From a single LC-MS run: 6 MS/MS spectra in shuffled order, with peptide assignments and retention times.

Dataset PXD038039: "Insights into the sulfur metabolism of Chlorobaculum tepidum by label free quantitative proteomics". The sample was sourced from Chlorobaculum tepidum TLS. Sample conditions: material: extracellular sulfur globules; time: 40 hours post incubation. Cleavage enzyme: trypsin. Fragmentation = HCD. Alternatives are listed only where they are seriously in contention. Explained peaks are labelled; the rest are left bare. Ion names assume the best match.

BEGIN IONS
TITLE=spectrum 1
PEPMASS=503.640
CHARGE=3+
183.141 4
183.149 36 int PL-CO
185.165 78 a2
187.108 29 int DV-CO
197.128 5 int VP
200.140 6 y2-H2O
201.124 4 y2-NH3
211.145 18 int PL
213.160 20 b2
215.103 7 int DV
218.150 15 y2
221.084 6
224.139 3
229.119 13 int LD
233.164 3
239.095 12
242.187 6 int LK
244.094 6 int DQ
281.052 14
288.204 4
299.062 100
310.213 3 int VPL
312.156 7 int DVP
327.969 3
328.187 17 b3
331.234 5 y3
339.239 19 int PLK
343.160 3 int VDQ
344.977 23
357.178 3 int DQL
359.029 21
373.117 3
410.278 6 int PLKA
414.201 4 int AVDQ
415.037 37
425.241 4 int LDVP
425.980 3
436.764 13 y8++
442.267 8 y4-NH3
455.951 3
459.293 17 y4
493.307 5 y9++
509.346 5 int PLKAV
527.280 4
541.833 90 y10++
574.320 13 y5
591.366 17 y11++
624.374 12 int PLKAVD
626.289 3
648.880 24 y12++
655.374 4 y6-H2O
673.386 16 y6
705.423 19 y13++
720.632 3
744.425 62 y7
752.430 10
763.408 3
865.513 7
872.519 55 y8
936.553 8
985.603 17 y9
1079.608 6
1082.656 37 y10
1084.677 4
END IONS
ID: VLDVPLKAVDQLAK 99%
Retention time: 43.5 min

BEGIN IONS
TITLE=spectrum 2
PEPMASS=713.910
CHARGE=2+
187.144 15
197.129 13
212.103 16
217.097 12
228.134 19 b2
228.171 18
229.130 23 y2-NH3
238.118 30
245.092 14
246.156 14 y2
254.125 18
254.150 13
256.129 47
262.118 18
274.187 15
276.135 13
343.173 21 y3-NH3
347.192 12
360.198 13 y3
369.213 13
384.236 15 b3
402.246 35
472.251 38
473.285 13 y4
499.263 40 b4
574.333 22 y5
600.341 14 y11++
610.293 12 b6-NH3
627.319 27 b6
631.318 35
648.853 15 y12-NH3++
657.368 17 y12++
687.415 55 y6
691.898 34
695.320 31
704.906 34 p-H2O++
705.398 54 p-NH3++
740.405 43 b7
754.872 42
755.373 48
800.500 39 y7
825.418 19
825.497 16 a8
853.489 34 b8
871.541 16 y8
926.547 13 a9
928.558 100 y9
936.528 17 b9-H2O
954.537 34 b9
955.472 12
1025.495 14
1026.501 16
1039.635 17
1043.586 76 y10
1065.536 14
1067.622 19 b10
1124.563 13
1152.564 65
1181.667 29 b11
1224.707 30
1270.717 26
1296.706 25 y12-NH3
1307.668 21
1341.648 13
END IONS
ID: INRDGAILTLNAR 99%
Retention time: 36.3 min

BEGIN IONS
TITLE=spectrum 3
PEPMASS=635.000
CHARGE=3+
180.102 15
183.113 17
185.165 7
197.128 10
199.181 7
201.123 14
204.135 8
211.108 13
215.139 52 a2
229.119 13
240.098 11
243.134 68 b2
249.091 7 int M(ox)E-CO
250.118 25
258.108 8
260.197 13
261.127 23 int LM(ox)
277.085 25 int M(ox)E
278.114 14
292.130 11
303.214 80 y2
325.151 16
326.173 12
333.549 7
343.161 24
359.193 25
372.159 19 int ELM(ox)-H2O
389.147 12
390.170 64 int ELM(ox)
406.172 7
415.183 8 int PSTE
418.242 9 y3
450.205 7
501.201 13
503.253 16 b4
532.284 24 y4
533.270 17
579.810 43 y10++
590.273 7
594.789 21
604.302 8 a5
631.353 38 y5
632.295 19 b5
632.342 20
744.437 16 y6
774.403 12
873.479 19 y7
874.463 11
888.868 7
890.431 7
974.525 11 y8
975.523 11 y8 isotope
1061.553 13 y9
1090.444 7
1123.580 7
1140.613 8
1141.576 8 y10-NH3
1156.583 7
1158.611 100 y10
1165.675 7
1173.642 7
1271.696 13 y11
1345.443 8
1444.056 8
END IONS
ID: IELM(ox)ELPSTEIVNDKR 98%
Retention time: 39.2 min

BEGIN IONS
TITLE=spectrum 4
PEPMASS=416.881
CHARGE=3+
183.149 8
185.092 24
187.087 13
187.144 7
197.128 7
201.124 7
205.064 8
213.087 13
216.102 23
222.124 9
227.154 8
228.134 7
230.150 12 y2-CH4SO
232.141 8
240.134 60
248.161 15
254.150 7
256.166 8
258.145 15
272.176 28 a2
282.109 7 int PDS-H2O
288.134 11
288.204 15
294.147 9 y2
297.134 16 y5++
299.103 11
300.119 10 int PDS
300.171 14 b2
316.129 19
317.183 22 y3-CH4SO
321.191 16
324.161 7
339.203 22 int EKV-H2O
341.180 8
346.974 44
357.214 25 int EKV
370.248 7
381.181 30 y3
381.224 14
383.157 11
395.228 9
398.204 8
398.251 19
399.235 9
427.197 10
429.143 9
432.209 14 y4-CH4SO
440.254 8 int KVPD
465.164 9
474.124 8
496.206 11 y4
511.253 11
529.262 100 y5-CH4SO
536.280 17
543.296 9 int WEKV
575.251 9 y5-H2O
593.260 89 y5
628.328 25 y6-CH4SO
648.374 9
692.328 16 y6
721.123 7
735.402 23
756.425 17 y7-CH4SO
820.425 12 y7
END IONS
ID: LWEKVPDSM(ox)K 99%
Retention time: 30.3 min

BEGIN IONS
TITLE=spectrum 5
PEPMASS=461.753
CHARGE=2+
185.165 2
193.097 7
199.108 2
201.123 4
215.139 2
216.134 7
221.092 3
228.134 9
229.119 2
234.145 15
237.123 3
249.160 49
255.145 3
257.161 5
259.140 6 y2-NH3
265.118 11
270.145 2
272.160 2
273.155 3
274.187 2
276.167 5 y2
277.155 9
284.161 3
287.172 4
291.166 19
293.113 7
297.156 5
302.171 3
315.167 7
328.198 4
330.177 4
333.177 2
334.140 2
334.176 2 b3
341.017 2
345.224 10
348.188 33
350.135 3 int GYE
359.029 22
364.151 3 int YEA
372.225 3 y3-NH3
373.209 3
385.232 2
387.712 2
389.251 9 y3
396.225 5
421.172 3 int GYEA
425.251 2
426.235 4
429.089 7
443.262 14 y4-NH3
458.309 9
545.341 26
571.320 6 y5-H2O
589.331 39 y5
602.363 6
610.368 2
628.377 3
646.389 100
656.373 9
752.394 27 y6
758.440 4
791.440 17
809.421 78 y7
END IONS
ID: LGYEALTR 99%
Probable co-eluting peptide: IYTSIAVR (2+), giving y2 274.187, b2 277.155, y3 345.224, y4 458.309, y5 545.341, y6 646.389
Retention time: 33.4 min

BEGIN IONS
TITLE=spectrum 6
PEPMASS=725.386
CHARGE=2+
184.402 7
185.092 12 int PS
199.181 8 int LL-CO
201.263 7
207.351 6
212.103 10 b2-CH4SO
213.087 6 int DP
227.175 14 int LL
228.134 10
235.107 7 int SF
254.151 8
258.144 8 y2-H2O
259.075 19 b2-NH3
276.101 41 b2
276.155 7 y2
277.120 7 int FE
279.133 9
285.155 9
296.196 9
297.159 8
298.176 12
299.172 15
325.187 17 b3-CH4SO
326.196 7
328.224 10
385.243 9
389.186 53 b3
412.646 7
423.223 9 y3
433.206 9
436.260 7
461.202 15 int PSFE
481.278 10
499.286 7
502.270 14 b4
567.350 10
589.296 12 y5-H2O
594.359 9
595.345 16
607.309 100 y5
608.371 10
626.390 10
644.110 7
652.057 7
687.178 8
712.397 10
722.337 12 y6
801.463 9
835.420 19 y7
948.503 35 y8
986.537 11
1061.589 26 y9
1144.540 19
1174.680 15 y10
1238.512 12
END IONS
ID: M(ox)QLLLLDPSFEK 99%
Retention time: 46.7 min